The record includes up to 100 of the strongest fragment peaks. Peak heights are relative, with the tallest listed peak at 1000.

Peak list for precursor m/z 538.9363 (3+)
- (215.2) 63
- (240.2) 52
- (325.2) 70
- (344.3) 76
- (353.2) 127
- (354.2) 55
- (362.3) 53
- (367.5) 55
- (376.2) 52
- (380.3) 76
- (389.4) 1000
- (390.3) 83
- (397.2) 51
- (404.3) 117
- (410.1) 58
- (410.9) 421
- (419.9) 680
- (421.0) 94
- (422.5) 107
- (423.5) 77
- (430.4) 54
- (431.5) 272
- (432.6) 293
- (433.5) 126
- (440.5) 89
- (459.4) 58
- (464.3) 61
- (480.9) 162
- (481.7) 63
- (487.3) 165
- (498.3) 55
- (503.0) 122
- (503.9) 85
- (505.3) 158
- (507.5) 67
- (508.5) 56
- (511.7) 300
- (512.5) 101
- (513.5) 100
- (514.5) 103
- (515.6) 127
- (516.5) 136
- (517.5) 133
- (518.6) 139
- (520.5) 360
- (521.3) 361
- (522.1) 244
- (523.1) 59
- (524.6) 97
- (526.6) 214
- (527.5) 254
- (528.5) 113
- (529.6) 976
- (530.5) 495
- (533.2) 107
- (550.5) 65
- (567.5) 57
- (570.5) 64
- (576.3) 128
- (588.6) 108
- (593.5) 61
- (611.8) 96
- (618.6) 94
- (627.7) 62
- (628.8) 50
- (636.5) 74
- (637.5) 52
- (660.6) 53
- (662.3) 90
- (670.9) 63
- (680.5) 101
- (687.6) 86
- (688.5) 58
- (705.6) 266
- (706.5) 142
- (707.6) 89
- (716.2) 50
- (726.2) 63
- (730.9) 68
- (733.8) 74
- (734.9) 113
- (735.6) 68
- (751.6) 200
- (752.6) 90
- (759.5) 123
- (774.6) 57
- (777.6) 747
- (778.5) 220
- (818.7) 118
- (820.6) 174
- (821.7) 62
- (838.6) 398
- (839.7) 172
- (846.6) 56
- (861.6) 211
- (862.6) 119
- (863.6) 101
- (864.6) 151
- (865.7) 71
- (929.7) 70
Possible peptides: {"HHVLTYSPSEAVM(ox)K": 0.99}
Calculated mass: 1613.7872 Da; Intensity explained: 33%; Bonds covered: 6 of 13; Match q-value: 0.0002; Residues whose order the peaks leave open: H1-L4, E10-K14
Matched peaks: [(389.4, "y7++"), (410.9, "b7-H2O++"), (419.9, "b7++"), (487.3, "b4+"), (514.5, "y9++"), (533.2, "p-H2O+++"), (593.5, "y5+"), (680.5, "y6+"), (751.6, "b6+"), (752.6, "b6+ iso1"), (777.6, "y7+"), (778.5, "y7+ iso1"), (820.6, "b7-H2O+"), (821.7, "b7-H2O+ iso1"), (838.6, "b7+"), (839.7, "b7+ iso1"), (846.6, "y8-H2O+"), (864.6, "y8+"), (865.7, "y8+ iso1")]

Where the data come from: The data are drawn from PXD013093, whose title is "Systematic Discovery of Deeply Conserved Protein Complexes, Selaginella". The sample derives from Selaginella moellendorffii. The proteins underwent trypsin digestion. Which instrument? Orbitrap Fusion Lumos. Fragment m/z values are accurate only to about 0.5.